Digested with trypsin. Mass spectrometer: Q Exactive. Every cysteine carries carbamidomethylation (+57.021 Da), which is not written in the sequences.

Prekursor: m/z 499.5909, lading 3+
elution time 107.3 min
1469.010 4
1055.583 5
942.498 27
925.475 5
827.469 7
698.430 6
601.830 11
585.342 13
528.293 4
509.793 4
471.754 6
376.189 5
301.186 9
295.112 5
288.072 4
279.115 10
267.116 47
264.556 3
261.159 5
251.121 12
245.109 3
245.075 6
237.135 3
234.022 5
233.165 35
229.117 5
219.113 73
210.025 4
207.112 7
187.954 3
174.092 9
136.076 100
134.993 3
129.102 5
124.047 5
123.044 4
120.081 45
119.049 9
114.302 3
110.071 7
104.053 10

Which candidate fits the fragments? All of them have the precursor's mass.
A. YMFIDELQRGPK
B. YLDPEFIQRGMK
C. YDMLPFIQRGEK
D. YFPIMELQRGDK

Final answer: A, YMFIDELQRGPK.

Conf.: 99%
Annotation: 104.05 -> imm M, 120.08 -> imm F, 129.10 -> y1-H2O, 136.08 -> imm Y, 229.12 -> ID internal, 233.17 -> FI-CO internal, 245.08 -> DE internal, 251.12 -> MF-CO internal, 261.16 -> FI internal, 267.12 -> a2, 279.12 -> MF internal, 295.11 -> b2, 301.19 -> y3, 376.19 -> FID internal, 471.75 -> y8++, 528.29 -> y9++, 585.34 -> y5, 601.83 -> y10++, 698.43 -> y6, 827.47 -> y7, 925.48 -> y8-NH3, 942.50 -> y8, 1055.58 -> y9